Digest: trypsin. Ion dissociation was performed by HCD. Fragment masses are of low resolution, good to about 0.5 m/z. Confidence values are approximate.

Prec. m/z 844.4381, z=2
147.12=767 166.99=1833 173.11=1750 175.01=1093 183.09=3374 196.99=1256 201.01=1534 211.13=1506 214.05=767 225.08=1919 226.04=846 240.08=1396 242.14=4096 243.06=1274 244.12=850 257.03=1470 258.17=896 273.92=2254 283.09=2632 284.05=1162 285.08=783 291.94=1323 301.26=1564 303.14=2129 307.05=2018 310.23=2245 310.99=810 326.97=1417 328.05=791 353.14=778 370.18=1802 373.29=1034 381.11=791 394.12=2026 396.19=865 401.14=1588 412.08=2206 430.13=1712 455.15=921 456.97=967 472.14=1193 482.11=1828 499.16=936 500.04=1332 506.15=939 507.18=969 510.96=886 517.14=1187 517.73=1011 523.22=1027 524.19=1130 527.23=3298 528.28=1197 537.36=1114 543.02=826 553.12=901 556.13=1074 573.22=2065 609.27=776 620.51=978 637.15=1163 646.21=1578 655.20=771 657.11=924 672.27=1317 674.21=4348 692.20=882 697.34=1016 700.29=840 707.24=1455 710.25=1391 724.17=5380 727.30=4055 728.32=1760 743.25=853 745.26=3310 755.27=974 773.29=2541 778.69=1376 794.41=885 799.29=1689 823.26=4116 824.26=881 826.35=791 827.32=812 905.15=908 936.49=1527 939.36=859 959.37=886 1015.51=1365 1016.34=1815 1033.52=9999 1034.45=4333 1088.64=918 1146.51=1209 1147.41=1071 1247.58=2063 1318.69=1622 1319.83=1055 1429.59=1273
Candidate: LQQATLPIVSNTDC[Carbamidomethyl]K
ID confidence: secure
Calculated monoisotopic mass: 1686.8611 Da; Precursor mass error: +0.3 ppm; Bonds covered: 12 of 14; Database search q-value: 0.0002; Observed mass: 1686.862 Da; Order taken from the database: L1-Q2, T12-D13
Ion assignments:
| m/z | ion |
|---|---|
| 147.12 | y_1+ |
| 214.05 | a_2+ |
| 225.08 | b_2-NH3+ |
| 242.14 | b_2+ |
| 307.05 | y_2+ |
| 353.14 | b_3-NH3+ |
| 370.18 | b_3+ |
| 506.15 | y_4-NH3+ |
| 523.22 | y_4+ |
| 524.19 | b_5-H2O+ |
| 637.15 | y_5+ |
| 655.20 | b_6+ |
| 707.24 | y_6-NH3+ |
| 724.17 | y_6+ |
| 823.26 | y_7+ |
| 824.26 | y_7+ isotope |
| 936.49 | y_8+ |
| 1033.52 | y_9+ |
| 1034.45 | y_9+ isotope |
| 1146.51 | y_10+ |
| 1147.41 | y_10+ isotope |
| 1247.58 | y_11+ |
| 1318.69 | y_12+ |
| 1319.83 | y_12+ isotope |